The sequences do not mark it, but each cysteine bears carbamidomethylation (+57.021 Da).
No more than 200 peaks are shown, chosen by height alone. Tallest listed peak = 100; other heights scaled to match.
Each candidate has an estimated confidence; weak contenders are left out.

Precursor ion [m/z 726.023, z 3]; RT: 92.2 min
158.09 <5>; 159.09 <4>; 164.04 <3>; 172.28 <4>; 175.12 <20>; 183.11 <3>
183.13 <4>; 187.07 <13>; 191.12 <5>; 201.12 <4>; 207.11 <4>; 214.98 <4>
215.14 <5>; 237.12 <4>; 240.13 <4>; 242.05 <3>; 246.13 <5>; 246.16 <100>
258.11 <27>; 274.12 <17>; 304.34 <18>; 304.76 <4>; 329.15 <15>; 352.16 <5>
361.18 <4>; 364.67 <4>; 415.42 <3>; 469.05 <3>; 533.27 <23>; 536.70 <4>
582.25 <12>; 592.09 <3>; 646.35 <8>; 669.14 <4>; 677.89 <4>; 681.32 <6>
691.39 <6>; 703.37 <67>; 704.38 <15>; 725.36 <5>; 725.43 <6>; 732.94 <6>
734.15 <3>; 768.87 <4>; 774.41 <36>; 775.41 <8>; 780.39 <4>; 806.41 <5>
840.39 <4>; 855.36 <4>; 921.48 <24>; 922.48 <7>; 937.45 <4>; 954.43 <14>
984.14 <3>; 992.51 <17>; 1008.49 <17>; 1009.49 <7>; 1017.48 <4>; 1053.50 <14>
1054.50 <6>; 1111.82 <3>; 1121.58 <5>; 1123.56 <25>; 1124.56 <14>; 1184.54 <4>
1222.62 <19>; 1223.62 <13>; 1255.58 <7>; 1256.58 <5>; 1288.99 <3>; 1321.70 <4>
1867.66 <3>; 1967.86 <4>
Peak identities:
| m/z | ion |
|---|---|
| 246.16 | y2 |
| 703.37 | y7 |
| 774.41 | y8 |
| 258.11 | internal ADA |
| 1123.56 | y11 |
| 921.48 | y9 |
| 533.27 | y5 |
| 175.12 | y1 |
| 1222.62 | y12 |
| 992.51 | y10 |
| 274.12 | b2 |
| 704.38 | y7 M+1 |
| 1124.56 | y11 M+1 |
| 954.43 | b8 |
| 1053.50 | b9 |
| 187.07 | internal AD |
| 1223.62 | y12 M+1 |
| 775.41 | y8 M+1 |
| 646.35 | y6 |
| 922.48 | y9 M+1 |
| 1255.58 | b11 |
| 1054.50 | b9 M+1 |
| 158.09 | y1-NH3 |
| 1256.58 | b11 M+1 |
| 246.13 | a2 |
| 352.16 | internal DHV |
| 215.14 | internal TL |
| 855.36 | b7 |
| 1184.54 | b10 |
| 1321.70 | y13 |
| 361.18 | y3 |
Possible identities:
* ICTLDDHVVMAFAGLTADAR, 99%
PTMs: only the fixed ones
Molecular formula: C93H150N26O30S2
Calculated monoisotopic mass: 2175.0453 Da
Matched intensity: 70%
Cleavages seen: 13 of 19
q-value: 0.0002
Neutral mass: 2175.047 Da
Order not shown by the fragments: I1-C2, T3-H7, T16-A17

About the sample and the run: Protein digestion was performed with trypsin. The data come from Q Exactive.